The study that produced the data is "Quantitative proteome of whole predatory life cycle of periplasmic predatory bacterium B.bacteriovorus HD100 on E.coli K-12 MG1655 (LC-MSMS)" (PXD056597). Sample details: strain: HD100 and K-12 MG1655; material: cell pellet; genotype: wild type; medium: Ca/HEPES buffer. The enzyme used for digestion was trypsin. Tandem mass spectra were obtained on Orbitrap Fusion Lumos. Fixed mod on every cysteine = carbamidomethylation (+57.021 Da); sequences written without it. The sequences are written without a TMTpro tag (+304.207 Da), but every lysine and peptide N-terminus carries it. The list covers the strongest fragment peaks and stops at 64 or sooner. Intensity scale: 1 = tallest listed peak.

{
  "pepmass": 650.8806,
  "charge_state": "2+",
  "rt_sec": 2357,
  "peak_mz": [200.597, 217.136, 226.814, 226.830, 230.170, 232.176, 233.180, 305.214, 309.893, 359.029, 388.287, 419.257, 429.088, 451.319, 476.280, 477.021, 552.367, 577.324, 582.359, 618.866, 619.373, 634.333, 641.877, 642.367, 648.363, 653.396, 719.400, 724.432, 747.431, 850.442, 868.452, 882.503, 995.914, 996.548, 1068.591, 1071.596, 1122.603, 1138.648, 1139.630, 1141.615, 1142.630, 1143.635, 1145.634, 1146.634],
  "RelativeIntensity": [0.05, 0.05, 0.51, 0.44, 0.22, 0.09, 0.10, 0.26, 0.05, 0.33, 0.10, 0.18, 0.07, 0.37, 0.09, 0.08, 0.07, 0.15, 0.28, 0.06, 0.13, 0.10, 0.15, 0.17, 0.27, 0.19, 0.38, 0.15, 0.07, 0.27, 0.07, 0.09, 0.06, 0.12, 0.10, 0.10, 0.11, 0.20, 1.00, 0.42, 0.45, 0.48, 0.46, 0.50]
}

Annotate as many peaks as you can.
y1 at 451.319, y2 at 582.359, y3 at 653.396, y4 at 724.432, y6 at 882.503, b1 at 419.257, b2 at 476.280, b3 at 577.324, b4 at 648.363, b5 at 719.400, b6 at 850.442, prec-H2O²⁺ at 641.877, prec-NH3²⁺ at 642.367, intact tag at 305.214

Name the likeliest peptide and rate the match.
1. NGTAAMK (99%)

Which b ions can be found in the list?
b1, b2, b3, b4, b5 and b6.